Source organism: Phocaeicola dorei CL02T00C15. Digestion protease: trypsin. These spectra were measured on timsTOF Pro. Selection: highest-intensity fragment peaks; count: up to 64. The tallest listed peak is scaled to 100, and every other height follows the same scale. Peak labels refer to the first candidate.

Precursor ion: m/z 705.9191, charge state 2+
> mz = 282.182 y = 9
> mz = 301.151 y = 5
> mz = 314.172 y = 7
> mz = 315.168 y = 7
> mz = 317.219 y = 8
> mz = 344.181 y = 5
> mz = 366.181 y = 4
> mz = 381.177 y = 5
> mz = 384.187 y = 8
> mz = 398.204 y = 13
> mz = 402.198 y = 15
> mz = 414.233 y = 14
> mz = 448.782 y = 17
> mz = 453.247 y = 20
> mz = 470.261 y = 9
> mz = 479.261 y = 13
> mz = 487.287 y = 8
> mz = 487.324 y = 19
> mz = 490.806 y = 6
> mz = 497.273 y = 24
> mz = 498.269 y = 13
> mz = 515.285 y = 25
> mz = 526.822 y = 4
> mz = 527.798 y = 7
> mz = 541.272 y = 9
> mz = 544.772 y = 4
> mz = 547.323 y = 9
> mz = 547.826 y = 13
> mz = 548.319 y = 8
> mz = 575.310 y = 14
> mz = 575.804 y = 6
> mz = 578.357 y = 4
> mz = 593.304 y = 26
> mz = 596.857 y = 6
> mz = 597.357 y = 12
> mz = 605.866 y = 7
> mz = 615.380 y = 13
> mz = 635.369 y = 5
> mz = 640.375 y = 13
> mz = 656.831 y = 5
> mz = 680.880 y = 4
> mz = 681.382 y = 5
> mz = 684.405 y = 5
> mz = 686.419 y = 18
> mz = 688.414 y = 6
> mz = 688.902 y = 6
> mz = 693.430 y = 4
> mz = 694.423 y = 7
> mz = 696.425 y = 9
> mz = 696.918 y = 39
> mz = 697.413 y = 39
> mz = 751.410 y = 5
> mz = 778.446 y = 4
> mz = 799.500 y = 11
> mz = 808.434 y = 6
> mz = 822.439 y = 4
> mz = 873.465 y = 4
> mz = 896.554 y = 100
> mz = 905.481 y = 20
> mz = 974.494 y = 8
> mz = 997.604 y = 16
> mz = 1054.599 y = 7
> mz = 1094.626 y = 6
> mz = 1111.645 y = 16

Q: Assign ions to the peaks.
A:
y3 +LGK	317.219
y5 +GL	487.324
y6 +Q	615.380
y7 +A	686.419
y8 +I	799.500
y9 +P	896.554
y9++	448.782
y10 +T	997.604
y11 +N	1111.645
y12++ +V	605.866
b4	414.233
b5 +T	515.285
b11	1094.626
y11-H2O++	547.323
y12-H2O++	596.857
y12-NH3++	597.357
y13-H2O++	640.375
b3-H2O	282.182
b5-H2O	497.273
b8-H2O	778.446
a5	487.287
precursor-H2O++	696.918
precursor-NH3++	697.413
internal SVN	301.151
internal VNT	315.168
internal SVNT	402.198
y11-H2O++ isotope	547.826

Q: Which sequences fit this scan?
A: ISVNTPIAQGLLGK
Match confidence: 99%

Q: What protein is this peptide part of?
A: Transcription elongation factor GreA (greA, A0A5C6KY79), residues 117 to 130.

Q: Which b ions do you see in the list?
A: b4, b5 and b11.

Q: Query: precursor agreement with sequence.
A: The computed m/z is 705.9194; the error is therefore -0.4 ppm.

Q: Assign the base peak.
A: The ion y9 accounts for m/z 896.554: the last 9 residues (PIAQGLLGK), charge 1+.